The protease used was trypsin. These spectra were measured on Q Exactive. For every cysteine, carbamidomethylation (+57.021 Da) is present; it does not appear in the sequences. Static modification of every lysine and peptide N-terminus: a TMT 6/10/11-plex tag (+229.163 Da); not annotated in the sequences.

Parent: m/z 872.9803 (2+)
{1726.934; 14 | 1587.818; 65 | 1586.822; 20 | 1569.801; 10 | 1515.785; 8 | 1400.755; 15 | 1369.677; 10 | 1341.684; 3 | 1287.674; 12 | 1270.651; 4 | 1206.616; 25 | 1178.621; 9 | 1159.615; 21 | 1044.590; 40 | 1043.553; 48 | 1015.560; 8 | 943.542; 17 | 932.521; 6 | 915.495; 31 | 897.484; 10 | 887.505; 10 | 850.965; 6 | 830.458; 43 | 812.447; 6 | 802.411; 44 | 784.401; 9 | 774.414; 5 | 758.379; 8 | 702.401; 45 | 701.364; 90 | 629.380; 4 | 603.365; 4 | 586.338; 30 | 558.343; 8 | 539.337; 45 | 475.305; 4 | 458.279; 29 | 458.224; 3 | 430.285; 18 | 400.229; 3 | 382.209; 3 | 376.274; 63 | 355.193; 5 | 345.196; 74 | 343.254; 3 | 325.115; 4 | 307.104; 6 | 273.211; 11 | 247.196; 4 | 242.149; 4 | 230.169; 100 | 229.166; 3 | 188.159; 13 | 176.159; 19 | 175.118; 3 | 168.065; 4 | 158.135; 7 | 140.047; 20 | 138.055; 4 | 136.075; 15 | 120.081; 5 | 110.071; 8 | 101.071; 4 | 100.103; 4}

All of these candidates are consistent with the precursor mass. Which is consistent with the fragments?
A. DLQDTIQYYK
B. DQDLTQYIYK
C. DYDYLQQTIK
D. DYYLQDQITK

Candidate A.

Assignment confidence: secure, 99%
Ions assigned: 101.071: imm Q, 136.075: imm Y, 230.169: tag ion, 242.149: internal LQ, 345.196: b(1), 376.274: y(1), 430.285: a(2), 458.224: internal LQDT, 458.279: b(2), 539.337: y(2), 558.343: a(3), 586.338: b(3), 701.364: b(4), 702.401: y(3), 774.414: a(5), 784.401: b(5)-H2O, 802.411: b(5), 812.447: y(4)-H2O, 830.458: y(4), 887.505: a(6), 897.484: b(6)-H2O, 915.495: b(6), 943.542: y(5), 1015.560: a(7), 1043.553: b(7), 1044.590: y(6), 1159.615: y(7), 1178.621: a(8), 1206.616: b(8), 1270.651: y(8)-NH3, 1287.674: y(8), 1341.684: a(9), 1369.677: b(9), 1400.755: y(9)